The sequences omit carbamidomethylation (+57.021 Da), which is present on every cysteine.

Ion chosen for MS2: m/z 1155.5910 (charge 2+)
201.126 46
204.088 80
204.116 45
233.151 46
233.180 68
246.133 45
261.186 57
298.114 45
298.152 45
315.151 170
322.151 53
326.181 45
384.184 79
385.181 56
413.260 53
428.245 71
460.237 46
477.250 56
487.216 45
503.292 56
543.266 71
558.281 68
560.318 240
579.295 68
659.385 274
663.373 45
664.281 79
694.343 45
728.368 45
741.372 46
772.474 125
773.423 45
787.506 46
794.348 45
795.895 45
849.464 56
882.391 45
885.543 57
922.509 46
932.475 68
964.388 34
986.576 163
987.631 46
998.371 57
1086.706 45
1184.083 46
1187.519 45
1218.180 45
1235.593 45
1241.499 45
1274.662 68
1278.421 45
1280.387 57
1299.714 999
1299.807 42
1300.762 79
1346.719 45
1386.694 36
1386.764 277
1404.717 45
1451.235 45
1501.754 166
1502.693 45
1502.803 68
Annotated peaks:
503.292,y4
560.318,y5
659.385,y6
772.474,y7
885.543,y8
986.576,y9
1299.714,y12
1386.764,y13
1501.754,y14
932.475,y17++
558.281,b4-NH3
201.126,internal SL
Best match: FIWQSFDSPTDTLLVGQSLR (secure, 99%)
Molecular formula: C106H160N26O32
Theoretical neutral mass: 2309.1692 Da
Share of listed intensity explained: 47%
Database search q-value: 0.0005
Observed mass: 2309.167 Da

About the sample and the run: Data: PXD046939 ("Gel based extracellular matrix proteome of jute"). Origin (species): Corchorus olitorius. The study builds a reference extracellular matrix (cell wall) proteome of jute seedlings, the stem-rot-susceptible cultivar O-4. The ECM fraction was purified by mechanical disruption and CaCl2 extraction, checked for purity against crude extract and supernatants on 1-D gels, and gel bands of the enriched fraction were identified by LC-MS/MS in three biological replicates. Sample conditions: strain: O-4; material: seedling. Digest: trypsin. The instrument was TripleTOF 6600.